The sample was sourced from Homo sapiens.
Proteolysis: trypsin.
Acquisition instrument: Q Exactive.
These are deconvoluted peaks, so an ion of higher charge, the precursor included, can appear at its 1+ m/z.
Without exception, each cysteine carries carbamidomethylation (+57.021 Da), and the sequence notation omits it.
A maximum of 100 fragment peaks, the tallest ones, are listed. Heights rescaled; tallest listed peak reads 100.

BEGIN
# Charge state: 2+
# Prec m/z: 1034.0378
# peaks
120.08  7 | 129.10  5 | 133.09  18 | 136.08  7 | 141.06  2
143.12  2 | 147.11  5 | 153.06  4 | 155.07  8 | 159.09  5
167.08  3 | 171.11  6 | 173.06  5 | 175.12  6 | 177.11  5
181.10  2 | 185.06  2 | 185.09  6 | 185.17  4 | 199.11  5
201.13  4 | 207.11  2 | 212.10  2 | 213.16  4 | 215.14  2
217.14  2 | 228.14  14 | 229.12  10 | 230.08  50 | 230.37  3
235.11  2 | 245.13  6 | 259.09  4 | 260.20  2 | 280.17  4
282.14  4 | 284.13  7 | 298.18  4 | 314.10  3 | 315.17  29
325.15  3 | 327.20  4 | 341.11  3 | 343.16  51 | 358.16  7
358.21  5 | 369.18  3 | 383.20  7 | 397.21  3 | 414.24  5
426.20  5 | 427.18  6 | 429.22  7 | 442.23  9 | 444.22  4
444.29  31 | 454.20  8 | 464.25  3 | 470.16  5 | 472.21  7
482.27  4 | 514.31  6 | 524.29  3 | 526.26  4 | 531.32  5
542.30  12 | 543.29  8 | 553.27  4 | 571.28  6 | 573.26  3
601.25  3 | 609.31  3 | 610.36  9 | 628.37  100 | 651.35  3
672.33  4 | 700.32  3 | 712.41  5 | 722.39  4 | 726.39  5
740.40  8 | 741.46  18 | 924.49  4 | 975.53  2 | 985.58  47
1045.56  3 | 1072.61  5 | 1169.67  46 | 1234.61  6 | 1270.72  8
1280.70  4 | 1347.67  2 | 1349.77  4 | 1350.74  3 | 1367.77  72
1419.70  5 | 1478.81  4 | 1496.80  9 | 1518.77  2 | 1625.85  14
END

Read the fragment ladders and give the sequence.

From precursor m/z 1034.0378 and charge 2+, the neutral mass comes to 2066.061 Da.

The y series goes from the C-terminus, and its starting value is water plus a proton (19.018):
y1 147.11: +128.09 = K
y2 260.20: +113.09 = L/I
y4 444.29: +184.09 = tentatively P + S, order unknown
y5 531.32: +87.03 = S
y6 628.37: +97.05 = P
y7 741.46: +113.09 = L/I
y9 985.58: +244.12 = tentatively F + P, or L/I + M, order unknown
y10 1072.61: +87.03 = S
y11 1169.67: +97.06 = P
y12 1270.72: +101.05 = T
y13 1367.77: +97.05 = P
y14 1496.80: +129.03 = E
y15 1625.85: +129.05 = E
What is left from the last y ion to MH+: 441.22 = unidentified residues

With a proton (1.007) as the starting point, the b ladder from the N-terminus reads:
b2 173.06: +172.05 = tentatively D + G, order unknown
b3 230.08: +57.02 = G
b4 343.16: +113.08 = L/I
b5 442.23: +99.07 = V
b6 571.28: +129.05 = E
b7 700.32: +129.04 = E

These steps get as far as [172.05 Da]GLVEEPTPS[244.12 Da]LPS[184.09 Da]LK, leaving the gaps open. Read L as L or I.

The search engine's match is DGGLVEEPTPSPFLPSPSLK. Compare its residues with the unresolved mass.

- DG: calculated 172.048, observed 172.05
- PF: calculated 244.121, observed 244.12
- PS: calculated 184.085, observed 184.09
Calculated mass 2066.057 Da; observed 2066.061 Da.

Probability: 99%
Assignments:
628.37: y6
1367.77: y13
343.16: b4
230.08: b3
985.58: y9
1169.67: y11
444.29: y4
315.17: a4
741.46: y7
1625.85: y15
228.14: internal GGL
542.30: internal PSPFL
229.12: internal VE
442.23: b5
610.36: y6-18
1496.80: y14
1270.72: y12
543.29: a6
358.16: internal VEE
429.22: internal PSPF
120.08: F immonium
383.20: internal PTPS
171.11: internal GL
571.28: b6
245.13: internal PF
185.09: internal PS
358.21: internal PFL
147.11: y1
414.24: a5
173.06: b2
129.10: y1-18
199.11: internal PT
531.32: y5
1072.61: y10
201.13: internal SL
672.33: a7
213.16: internal LV
553.27: b6-18
1478.81: y14-18
259.09: internal EE
280.17: internal LPS-18
327.20: internal GGLV
298.18: internal LPS
185.17: internal LV-28
325.15: b4-18
1350.74: y13-17
700.32: b7
167.08: internal PS-18
369.18: internal PSPS
260.20: y2
181.10: internal PT-18
217.14: internal PF-28
1518.77: b15-18
143.12: internal GL-28